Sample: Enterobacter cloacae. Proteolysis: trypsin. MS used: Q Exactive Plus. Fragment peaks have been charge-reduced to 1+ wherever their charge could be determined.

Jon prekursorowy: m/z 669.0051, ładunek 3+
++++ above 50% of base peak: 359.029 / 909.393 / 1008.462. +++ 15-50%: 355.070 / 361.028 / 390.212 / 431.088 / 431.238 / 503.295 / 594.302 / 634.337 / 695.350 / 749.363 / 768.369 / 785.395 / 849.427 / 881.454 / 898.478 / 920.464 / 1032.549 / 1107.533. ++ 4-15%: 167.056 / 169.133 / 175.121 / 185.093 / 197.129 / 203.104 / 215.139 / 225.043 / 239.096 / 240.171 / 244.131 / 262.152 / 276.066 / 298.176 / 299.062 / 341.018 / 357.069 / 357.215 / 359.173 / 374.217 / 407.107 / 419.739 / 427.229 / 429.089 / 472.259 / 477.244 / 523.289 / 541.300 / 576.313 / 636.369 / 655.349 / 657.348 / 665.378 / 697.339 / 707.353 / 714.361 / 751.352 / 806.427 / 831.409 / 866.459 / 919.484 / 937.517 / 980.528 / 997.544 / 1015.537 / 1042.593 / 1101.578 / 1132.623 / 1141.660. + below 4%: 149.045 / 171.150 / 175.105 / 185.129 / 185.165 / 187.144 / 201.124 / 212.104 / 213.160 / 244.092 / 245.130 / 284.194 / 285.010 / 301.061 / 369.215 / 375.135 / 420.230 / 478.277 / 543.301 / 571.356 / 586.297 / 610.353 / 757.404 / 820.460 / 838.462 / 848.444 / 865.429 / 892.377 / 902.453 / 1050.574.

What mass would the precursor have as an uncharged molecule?
2003.993 Da; that is (m/z − 1.00728) times 3.

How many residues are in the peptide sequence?
18 residues in total.

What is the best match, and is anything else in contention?
NPFINAGALVVC(cam)DMLQSR, 0.99

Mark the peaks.
909.393 is y7; 1008.462 is y8; 749.363 is y6; 634.337 is y5; 785.395 is b8; 898.478 is b9; 768.369 is b8-NH3; 503.295 is y4; 881.454 is b9-NH3; 390.212 is y3; 1107.533 is y9; 175.121 is y1; 262.152 is y2; 276.066 is internal C(cam)D; 359.173 is b3; 714.361 is b7; 472.259 is b4; 997.544 is b10; 697.339 is b7-NH3; 407.107 is internal C(cam)DM; 980.528 is b10-NH3; 185.165 is internal LV-CO; 185.129 is internal AL; 375.135 is internal VC(cam)D; 245.130 is internal PF; 892.377 is y7-NH3; 757.404 is a8; 586.297 is b5; 213.160 is internal LV; 212.104 is b2

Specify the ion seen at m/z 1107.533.
Ion: y9. m/z: 1107.533. Corresponds to the last 9 residues (VVCDMLQSR), charge 1+.

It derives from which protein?
Glutaminase (glsB, A0A7H8UH61), residues 113 to 130 (other genes whose proteins hold it: 1).

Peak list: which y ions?
y1, y2, y3, y4, y5, y6, y7, y8 and y9.

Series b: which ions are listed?
b2, b3, b4, b5, b7, b8, b9 and b10.